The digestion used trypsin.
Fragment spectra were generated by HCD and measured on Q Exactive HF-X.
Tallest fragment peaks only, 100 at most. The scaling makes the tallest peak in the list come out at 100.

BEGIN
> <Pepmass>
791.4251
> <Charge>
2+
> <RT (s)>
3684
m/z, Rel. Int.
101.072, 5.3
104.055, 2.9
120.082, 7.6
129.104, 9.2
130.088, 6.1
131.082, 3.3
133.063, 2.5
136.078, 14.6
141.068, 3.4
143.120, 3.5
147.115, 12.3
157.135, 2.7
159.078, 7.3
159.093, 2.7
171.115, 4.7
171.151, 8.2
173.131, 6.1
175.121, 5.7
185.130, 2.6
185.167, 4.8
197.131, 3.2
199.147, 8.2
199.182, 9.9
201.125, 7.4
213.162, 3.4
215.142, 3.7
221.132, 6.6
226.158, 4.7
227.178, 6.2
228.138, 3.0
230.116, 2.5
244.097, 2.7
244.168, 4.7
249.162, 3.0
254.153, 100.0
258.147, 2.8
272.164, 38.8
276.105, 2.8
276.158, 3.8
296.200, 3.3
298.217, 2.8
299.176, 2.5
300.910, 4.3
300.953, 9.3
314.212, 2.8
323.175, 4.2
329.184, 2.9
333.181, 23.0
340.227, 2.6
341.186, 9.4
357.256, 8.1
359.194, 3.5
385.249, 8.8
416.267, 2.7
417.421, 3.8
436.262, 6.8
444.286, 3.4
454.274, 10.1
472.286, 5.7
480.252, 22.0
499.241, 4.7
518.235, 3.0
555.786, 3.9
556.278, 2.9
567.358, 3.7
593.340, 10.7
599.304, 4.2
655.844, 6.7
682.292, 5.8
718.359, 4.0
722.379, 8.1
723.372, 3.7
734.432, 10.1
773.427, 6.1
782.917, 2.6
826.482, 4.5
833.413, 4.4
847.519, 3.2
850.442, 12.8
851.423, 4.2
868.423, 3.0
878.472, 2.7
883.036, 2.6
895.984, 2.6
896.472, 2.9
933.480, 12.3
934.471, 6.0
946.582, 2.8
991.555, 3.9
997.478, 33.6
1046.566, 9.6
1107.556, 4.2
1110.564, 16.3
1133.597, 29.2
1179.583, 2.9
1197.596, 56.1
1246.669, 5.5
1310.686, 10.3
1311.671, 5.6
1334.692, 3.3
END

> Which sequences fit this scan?
GTLLSIM(+15.99)QELFGEK [firm]

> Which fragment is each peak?
  147.115 y1+
  276.158 y2+
  333.181 y3+
  480.252 y4+
  593.340 y5+
  722.379 y6+
  850.442 y7+
  997.478 y8+
  499.241 y8++
  1110.564 y9+
  555.786 y9++
  1197.596 y10+
  599.304 y10++
  1310.686 y11+
  655.844 y11++
  159.078 b2+
  272.164 b3+
  385.249 b4+
  472.286 b5+
  129.104 y1-H2O+
  130.088 y1-NH3+
  258.147 y2-H2O+
  833.413 y7-NH3+
  933.480 y8-CH4SO+
  1046.566 y9-CH4SO+
  1133.597 y10-CH4SO+
  1179.583 y10-H2O+
  141.068 b2-H2O+
  254.153 b3-H2O+
  454.274 b5-H2O+
  567.358 b6-H2O+
  131.082 a2+
  244.168 a3+
  357.256 a4+
  444.286 a5+
  782.917 parent-NH3++
  173.131 int. LS-CO
  197.131 int. TL-H2O
  199.182 int. LL-CO
  201.125 int. LS
  215.142 int. TL
  227.178 int. LL
  276.105 int. M(+15.99)Q
  296.200 int. LLS-H2O
  314.212 int. LLS
  518.235 int. IM(+15.99)QE
  101.072 imm. Q
  104.055 imm. M
  120.082 imm. F